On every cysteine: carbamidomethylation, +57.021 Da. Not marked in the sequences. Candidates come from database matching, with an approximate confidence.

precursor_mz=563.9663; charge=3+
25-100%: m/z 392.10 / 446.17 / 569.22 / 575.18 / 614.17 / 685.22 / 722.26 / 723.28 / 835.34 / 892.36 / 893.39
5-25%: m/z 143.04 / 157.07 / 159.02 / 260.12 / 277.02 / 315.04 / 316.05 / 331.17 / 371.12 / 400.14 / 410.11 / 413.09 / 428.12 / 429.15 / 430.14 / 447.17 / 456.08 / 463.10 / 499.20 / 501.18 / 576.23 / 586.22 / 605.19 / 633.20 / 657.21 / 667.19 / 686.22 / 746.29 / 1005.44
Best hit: WAGDALAIGLFEDAIK 0.99
Error: -0.2 ppm
Matched intensity: 69%
Bonds covered: 12 of 15
Protein: Probable cytosol aminopeptidase (pepA, Q11A96)
Residues: 13-28
Organism: Trichodesmium erythraeum
Matched peaks: 159.02: imm W | 260.12: y2 | 315.04: b3 | 331.17: y3 | 400.14: b8^2 | 428.12: b9^2 or y4-H2O | 430.14: b4 | 446.17: y4 | 501.18: b5 | 575.18: y5 | 586.22: a6 or y11-H2O^2 | 614.17: b6 | 657.21: a7 | 667.19: b7-H2O | 685.22: b7 | 686.22: b7 iso1 | 722.26: y6 | 723.28: y6 iso1 | 835.34: y7 | 892.36: y8 | 893.39: y8 iso1 | 1005.44: y9

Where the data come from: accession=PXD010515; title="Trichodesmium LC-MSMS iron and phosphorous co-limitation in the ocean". Species of origin: Trichodesmium erythraeum IMS101. Sample details: strain: IMS101. Proteins were subjected to digestion with trypsin. Spectrometer: Orbitrap Fusion. Fragments were measured at unit resolution, so match them within 0.5 m/z.